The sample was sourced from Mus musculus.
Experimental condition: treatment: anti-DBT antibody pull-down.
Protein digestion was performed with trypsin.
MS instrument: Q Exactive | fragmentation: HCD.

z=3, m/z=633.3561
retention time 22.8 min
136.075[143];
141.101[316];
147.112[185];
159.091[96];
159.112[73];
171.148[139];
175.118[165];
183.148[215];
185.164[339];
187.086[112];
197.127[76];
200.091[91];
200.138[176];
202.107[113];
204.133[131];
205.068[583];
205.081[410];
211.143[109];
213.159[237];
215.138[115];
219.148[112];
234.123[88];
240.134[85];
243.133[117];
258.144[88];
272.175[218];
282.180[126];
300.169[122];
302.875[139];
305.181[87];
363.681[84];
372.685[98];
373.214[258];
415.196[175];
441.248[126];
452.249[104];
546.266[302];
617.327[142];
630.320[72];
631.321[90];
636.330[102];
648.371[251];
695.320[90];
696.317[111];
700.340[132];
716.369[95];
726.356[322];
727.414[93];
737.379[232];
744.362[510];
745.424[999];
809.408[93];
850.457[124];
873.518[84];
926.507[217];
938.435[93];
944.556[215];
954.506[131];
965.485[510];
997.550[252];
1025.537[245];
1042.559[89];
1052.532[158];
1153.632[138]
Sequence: [Delta:H(2)C(2)]-DRTFPTPIAKPPVFTGK
ID confidence: very low, 30%
Precursor neutral mass: 1897.046 Da
Peak assignments:
| m/z | ion |
|---|---|
| 147.112 | y1 |
| 204.133 | y2 |
| 282.180 | int(PIA) |
| 305.181 | y3 |
| 363.681 | b6-H2O^2 |
| 372.685 | b6^2 |
| 373.214 | y7^2 |
| 441.248 | int(PPVF) |
| 452.249 | y4 |
| 546.266 | b4 |
| 617.327 | b11-NH3^2 |
| 648.371 | y6 |
| 716.369 | a6 |
| 726.356 | b6-H2O |
| 727.414 | y7-H2O |
| 744.362 | b6 |
| 745.424 | y7 |
| 873.518 | y8 |
| 926.507 | a8 |
| 944.556 | y9 |
| 954.506 | b8 |
| 997.550 | a9 |
| 1025.537 | b9 |
| 1153.632 | b10 |